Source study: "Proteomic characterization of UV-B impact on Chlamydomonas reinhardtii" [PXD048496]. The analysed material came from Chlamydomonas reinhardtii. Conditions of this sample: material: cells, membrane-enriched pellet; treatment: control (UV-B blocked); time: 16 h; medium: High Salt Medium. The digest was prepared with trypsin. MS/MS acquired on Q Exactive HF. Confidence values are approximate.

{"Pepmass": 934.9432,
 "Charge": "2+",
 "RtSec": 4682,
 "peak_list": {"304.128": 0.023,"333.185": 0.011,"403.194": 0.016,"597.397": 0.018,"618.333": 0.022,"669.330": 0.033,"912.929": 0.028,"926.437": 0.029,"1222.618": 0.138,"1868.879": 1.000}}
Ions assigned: 333.185: y3, 618.333: y5, 1222.618: y11, 669.330: y12++, 304.128: b3, 403.194: b4, 926.437: parent-NH3++, 1868.879: parent
Proposed sequence: [Formyl]-FGAVEDAFVATDRETGR
Certainty: 35%
Precursor neutral mass: 1867.872 Da